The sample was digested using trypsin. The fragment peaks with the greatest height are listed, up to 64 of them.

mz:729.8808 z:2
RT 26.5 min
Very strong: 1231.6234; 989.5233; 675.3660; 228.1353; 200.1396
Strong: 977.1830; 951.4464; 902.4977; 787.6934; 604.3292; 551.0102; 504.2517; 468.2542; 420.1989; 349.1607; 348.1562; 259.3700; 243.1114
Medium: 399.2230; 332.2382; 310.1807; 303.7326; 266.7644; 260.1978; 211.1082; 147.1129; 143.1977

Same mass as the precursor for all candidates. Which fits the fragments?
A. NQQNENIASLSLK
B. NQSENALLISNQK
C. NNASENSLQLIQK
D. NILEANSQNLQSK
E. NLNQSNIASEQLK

Best fit: E

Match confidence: 99%
Peak identities: 147.1129 y(1) | 260.1978 y(2) | 604.3292 y(5) | 675.3660 y(6) | 902.4977 y(8) | 989.5233 y(9) | 1231.6234 y(11) | 228.1353 b(2) | 211.1082 b(2)-17 | 200.1396 a(2)